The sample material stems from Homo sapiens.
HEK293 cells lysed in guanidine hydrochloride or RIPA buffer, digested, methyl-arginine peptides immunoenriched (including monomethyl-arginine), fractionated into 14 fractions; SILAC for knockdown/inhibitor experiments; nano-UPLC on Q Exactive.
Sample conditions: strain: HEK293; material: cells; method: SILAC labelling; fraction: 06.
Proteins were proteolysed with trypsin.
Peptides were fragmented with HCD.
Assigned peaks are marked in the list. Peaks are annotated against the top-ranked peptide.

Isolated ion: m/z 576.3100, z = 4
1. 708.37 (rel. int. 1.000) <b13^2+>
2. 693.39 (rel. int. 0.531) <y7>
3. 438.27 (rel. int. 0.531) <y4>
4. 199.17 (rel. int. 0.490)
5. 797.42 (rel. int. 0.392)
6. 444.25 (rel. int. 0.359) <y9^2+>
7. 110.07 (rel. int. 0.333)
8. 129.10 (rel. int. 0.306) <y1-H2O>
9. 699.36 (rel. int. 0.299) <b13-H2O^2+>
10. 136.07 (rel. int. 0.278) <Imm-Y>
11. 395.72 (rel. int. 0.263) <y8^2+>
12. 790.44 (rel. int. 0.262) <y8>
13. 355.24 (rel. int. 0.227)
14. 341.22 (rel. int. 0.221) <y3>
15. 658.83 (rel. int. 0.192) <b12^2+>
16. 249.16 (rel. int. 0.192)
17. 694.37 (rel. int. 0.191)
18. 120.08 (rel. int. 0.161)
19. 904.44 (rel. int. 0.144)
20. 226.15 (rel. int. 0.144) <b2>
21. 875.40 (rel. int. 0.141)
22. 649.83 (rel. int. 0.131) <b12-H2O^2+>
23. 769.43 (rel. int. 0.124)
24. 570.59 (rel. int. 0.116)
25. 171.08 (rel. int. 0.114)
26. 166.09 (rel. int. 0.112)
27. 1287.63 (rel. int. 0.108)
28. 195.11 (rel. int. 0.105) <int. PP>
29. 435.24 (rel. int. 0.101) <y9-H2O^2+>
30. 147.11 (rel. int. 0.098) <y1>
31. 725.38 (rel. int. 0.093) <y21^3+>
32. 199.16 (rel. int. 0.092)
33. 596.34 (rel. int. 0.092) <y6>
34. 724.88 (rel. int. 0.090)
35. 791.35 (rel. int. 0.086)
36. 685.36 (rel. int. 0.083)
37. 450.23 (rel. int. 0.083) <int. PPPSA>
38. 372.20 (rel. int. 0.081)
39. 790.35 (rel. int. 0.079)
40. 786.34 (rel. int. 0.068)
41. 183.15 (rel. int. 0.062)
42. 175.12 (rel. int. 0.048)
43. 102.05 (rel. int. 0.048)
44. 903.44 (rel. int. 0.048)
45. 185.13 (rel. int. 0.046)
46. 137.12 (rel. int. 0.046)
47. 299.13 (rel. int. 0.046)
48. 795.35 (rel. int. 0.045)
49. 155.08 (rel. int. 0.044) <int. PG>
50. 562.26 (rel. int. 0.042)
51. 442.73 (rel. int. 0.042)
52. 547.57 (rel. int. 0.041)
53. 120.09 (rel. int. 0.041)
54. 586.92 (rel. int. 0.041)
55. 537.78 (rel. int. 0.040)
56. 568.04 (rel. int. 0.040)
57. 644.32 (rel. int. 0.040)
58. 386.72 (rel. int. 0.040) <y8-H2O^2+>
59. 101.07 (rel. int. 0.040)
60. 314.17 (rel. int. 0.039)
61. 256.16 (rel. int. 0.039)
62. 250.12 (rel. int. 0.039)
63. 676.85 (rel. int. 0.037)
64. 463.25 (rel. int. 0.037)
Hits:
#1 KPMKN(+0.98)KPGPYSSVPPPSAPPPK - probable, 90%
Calculated mass: 2301.2191 Da; Share of listed intensity explained: 54%; Backbone bonds with an ion: 10 of 21; Species: Homo sapiens; Neutral mass: 2301.211 Da